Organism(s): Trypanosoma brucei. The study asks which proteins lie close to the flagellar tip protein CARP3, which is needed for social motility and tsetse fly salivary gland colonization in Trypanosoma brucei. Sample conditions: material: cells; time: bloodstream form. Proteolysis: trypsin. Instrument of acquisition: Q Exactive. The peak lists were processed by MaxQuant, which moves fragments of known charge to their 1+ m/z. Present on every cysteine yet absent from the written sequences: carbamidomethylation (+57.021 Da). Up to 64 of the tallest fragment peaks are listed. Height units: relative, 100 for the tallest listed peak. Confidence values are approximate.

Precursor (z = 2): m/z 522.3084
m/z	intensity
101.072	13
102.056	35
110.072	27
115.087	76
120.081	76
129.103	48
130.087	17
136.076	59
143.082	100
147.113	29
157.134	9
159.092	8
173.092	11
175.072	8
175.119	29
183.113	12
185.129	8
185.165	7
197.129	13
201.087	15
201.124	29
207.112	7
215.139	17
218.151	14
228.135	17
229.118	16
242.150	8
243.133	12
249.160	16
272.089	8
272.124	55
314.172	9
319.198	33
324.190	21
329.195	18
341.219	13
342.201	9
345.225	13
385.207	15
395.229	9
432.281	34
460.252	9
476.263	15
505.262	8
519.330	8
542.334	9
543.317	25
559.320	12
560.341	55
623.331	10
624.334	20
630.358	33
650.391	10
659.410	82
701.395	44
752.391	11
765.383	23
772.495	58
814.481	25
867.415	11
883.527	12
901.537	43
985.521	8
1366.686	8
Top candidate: AAELVQLTAK
Certainty: almost certain, 99%
Mods: none | Chemical formula: C46H82N12O15 | Theoretical neutral mass: 1042.6023 Da | Precursor error: -0.0 ppm | Explained intensity: 61% | Protein match: Paraflagellar rod component, putative (Tb11.01.5100, Q382I7) | Precursor neutral mass: 1042.602 Da
Fragment ions: 147.113 (y1), 218.151 (y2), 319.198 (y3), 432.281 (y4), 560.341 (y5), 659.410 (y6), 772.495 (y7), 901.537 (y8), 143.082 (b2), 272.124 (b3), 385.207 (b4), 129.103 (y1-H2O), 130.087 (y1-NH3), 201.124 (y2-NH3), 542.334 (y5-H2O), 543.317 (y5-NH3), 883.527 (y8-H2O), 115.087 (a2), 173.092 (internal TA), 197.129 (internal LT-H2O), 201.087 (internal AE), 215.139 (internal LT), 228.135 (internal VQ), 242.150 (internal QL), 243.133 (internal EL), 314.172 (internal AEL), 324.190 (internal ELV-H2O), 341.219 (internal LVQ), 342.201 (internal ELV), 101.072 (immonium Q), 102.056 (immonium E)